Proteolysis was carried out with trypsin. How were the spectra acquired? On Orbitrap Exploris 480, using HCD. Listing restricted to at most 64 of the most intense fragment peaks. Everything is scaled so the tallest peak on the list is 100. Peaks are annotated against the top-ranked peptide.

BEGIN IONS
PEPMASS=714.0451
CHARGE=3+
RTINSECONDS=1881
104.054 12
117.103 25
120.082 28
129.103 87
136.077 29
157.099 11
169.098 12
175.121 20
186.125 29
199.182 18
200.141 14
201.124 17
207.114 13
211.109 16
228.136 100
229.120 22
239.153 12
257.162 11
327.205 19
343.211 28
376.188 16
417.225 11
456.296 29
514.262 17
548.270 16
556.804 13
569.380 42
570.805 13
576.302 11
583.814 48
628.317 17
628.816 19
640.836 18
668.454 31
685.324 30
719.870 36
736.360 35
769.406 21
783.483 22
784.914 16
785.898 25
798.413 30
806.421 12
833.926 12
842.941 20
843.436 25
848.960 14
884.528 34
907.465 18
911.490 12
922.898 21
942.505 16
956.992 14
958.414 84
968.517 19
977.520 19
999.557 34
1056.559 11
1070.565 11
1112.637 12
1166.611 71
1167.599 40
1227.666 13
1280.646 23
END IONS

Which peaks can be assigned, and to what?
y1 +R: 175.12
y4 +GNA: 417.23
y5 +M: 548.27
y6 +H: 685.32
y7 +L: 798.41
y8 +L: 911.49
y9 +G: 968.52
y11 +PT: 1166.61
y11++: 583.81
y12++ +N: 640.84
y14++ +SA: 719.87
y15++ +V: 769.41
y16++ +F: 842.94
y17++ +E: 907.47
y18++ +V: 956.99
b2 +VQ: 228.14
b3 +V: 327.21
y16-H2O++: 833.93
b2-NH3: 211.11
b8-NH3: 843.44
a2: 200.14
prec++: 1070.57
internal-VE-CO: 201.12
internal-VE: 229.12
internal-VEF: 376.19
immonium M: 104.05
immonium F: 120.08

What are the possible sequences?
1) VQVEFVSANPTGLLHMGNAR | 99%
Looks chimeric with: GKAWKFGHDIDTDVIIPAR [z=3] - b2 186.13, b3 257.16, y3 343.21, y4 456.30, y5 569.38, y6 668.45, y7 783.48, y8 884.53, y9 999.56, y10 1112.64, y11 1227.67